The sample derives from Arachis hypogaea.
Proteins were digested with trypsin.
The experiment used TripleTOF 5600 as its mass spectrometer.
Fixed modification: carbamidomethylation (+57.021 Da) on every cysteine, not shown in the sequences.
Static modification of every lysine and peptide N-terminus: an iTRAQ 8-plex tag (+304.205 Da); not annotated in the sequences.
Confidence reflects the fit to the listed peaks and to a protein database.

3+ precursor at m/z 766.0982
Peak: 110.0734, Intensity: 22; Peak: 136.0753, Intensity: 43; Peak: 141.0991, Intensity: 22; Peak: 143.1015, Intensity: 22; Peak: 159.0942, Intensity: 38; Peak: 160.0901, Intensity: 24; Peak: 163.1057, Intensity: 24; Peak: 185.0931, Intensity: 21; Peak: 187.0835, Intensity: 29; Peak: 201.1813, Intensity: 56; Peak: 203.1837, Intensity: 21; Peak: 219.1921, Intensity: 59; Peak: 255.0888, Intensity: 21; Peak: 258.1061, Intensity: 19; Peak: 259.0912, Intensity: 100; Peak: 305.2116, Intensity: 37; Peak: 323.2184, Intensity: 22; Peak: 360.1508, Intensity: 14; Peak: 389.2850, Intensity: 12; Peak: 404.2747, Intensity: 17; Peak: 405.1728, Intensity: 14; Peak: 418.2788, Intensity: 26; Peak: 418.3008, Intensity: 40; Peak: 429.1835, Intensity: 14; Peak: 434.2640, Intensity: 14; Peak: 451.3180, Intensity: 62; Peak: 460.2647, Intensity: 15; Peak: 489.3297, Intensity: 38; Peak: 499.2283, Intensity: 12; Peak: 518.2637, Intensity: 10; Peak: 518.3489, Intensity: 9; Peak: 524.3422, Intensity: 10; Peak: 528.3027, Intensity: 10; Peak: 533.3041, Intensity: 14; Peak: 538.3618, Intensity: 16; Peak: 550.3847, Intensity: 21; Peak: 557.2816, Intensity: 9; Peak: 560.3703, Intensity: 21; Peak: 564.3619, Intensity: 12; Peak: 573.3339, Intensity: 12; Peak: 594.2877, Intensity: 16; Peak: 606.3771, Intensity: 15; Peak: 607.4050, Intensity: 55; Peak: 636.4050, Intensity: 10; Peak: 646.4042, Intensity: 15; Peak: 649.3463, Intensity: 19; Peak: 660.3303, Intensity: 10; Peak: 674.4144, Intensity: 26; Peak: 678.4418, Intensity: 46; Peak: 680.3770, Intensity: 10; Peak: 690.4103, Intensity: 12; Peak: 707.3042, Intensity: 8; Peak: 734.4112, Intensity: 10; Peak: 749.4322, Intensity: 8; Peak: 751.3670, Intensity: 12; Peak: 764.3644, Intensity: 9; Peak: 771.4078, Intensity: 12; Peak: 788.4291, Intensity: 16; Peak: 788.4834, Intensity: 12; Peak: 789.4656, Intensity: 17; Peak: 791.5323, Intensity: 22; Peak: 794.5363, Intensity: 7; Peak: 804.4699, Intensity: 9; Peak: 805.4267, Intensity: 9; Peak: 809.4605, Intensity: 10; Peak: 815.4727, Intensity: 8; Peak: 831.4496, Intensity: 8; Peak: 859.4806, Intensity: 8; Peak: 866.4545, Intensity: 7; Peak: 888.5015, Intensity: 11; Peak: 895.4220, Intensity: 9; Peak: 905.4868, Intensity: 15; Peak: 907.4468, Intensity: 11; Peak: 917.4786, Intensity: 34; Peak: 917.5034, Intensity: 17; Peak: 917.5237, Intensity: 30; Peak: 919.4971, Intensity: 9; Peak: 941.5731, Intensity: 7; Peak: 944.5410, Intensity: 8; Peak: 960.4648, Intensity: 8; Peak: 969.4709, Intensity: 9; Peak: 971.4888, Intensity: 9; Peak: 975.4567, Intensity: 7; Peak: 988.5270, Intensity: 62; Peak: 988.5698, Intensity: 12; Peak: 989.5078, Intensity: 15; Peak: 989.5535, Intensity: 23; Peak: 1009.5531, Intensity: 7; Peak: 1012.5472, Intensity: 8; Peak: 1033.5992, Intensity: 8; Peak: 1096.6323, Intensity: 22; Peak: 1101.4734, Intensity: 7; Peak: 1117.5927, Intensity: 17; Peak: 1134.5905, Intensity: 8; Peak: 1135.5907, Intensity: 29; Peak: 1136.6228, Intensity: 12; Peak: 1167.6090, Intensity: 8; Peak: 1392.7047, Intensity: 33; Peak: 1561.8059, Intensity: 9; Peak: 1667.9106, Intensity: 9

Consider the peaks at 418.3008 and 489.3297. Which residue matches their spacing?
A difference of 71.0289 is observed; it matches alanine (A), residue mass 71.0371.

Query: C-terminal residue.
Lysine [K].

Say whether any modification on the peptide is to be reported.
No, none.

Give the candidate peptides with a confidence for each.
LAANNEAFQEIIAGVK (high, 99%)

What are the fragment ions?
305.2116 → intact tag
405.1728 → FQE internal
418.3008 → b1
451.3180 → y1
489.3297 → b2
518.2637 → FQEI internal
550.3847 → y2
560.3703 → b3
607.4050 → y3
674.4144 → b4
678.4418 → y4
690.4103 → y10^2+
791.5323 → y5
917.5034 → b6
988.5270 → b7
1117.5927 → b8-H2O
1135.5907 → b8
1392.7047 → b10

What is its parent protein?
NAB domain-containing protein (Ahy_A03g012801, A0A445DUA0), residues 1099 to 1114 (other genes whose proteins hold it: 1).

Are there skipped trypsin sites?
There are none.